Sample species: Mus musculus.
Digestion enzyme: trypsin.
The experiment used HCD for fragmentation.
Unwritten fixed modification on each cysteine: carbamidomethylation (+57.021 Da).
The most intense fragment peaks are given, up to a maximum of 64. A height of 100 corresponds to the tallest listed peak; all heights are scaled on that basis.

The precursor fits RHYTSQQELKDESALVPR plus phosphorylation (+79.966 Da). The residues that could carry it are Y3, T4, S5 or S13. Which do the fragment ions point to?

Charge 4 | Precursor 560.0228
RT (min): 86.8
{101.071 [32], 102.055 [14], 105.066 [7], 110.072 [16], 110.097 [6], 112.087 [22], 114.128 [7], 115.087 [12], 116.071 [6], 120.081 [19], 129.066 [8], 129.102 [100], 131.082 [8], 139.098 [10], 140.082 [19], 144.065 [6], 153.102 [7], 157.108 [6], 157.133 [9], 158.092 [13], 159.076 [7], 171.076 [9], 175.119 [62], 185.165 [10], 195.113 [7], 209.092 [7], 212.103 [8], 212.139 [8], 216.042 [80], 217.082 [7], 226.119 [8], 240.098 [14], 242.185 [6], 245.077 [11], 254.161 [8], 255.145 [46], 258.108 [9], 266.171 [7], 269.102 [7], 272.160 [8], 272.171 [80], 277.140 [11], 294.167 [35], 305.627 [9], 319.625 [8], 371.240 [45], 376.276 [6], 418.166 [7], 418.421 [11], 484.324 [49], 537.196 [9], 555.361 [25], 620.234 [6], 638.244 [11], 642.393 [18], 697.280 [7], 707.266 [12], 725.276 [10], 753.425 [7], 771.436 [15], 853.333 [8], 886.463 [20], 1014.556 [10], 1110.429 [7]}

The signal assigned to b3^2 at 269.102 and b3 at 537.196 is compatible with Y3 and not with T4. Ion evidence (b4^2 at 319.625, b3 at 537.196 and b4 at 638.244) fits Y3, not S5. The assignment to Y3 agrees with y6 at 642.393, y7 at 771.436 and y8 at 886.463, while the assignment to S13 does not. The site turns out to be Y3: RHY[+79.9663]TSQQELKDESALVPR.

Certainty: 99%
Fragment matches: 216.042 [Imm-Y(ph)]; 272.171 [y2]; 175.119 [y1]; 484.324 [y4]; 255.145 [y2-NH3]; 371.240 [y3]; 294.167 [b2]; 101.071 [Imm-Q]; 555.361 [y5]; 112.087 [Imm-R-NH3]; 886.463 [y8]; 642.393 [y6]; 110.072 [Imm-H]; 771.436 [y7]; 240.098 [internal-QE-H2O]; 102.055 [Imm-E]; 158.092 [y1-NH3]; 707.266 [b5-H2O]; 245.077 [internal-DE]; 277.140 [b2-NH3]; 638.244 [b4]; 725.276 [b5]; 1014.556 [y9]; 537.196 [b3]; 258.108 [internal-QE]; 131.082 [internal-SA-CO]; 272.160 [internal-SAL]; 853.333 [b6]; 254.161 [y2-H2O]; 319.625 [b4^2]; 269.102 [b3^2]; 753.425 [y7-H2O]; 266.171 [a2]; 418.166 [b6-H2O^2]; 697.280 [a5]; 217.082 [internal-ES]; 1110.429 [b8]; 159.076 [internal-SA]; 242.185 [internal-LK]; 157.108 [y1-H2O]; 620.234 [b4-H2O]